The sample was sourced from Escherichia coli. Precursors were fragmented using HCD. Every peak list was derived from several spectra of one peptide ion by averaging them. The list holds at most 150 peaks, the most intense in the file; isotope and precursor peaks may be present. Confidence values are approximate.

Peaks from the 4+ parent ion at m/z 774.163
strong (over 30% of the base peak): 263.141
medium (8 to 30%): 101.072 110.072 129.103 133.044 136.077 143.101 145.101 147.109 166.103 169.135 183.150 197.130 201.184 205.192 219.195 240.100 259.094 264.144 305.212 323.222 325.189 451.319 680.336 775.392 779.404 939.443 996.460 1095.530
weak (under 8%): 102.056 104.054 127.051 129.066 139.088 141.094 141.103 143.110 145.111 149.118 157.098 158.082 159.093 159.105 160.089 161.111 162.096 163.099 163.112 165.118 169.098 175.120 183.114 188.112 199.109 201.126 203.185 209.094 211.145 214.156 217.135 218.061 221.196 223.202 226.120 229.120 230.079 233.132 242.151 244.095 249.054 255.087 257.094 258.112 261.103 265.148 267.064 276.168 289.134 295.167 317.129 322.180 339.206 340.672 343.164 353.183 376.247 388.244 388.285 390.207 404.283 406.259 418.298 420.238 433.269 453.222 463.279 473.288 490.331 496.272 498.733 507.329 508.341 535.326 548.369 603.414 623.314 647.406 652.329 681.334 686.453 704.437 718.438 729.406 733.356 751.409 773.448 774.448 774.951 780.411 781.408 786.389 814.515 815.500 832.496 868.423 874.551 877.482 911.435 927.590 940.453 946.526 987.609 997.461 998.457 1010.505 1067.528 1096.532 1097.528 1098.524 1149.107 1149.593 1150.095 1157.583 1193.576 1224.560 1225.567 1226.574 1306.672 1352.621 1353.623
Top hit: [+304.2054]-TGC[+57.0215]GVC[+57.0215]GVEQLNDIGK[+304.2054]PVQPLPF
Estimated probability: 99%
Formula: C122[13C]14H221N35[15N]2O40S2 | Monoisotopic mass: 3092.6248 Da | Stretches of unproven order: L11-K16, P17-Q19, P20-L21, P22-F23
Labelled peaks:
m/z 263.141: y2
m/z 779.404: b5
m/z 325.189: int PVQ
m/z 305.212: cleaved tag
m/z 101.072: imm. Q
m/z 680.336: b4
m/z 264.144: y2 isotope
m/z 996.460: b7
m/z 133.044: imm. C(cam)
m/z 1095.530: b8
m/z 939.443: b6
m/z 102.056: imm. E
m/z 406.259: b1
m/z 1097.528: b8 2nd isotope
m/z 317.129: int C[+57.0215]GV
m/z 623.314: b3
m/z 780.411: b5 isotope
m/z 751.409: a5
m/z 339.206: int QPL
m/z 997.461: b7 isotope
m/z 1224.560: b9
m/z 940.453: b6 isotope
m/z 1096.532: b8 isotope
m/z 681.334: b4 isotope
m/z 998.457: b7 2nd isotope
m/z 1149.107: b16++
m/z 463.279: b2
m/z 1352.621: b10
m/z 1098.524: b8 3rd isotope
m/z 718.438: int DIGK[+304.2054]
m/z 473.288: y4
m/z 1149.593: y18-NH3++
m/z 603.414: int IGK[+304.2054]
m/z 1225.567: b9 isotope
m/z 535.326: int PVQPL
m/z 781.408: b5 2nd isotope
m/z 343.164: int LND
m/z 1150.095: y18-NH3++ isotope
m/z 1067.528: a8
m/z 1353.623: b10 isotope
m/z 911.435: a6
m/z 1226.574: b9 2nd isotope
m/z 265.148: y2 2nd isotope
m/z 686.453: int GK[+304.2054]PV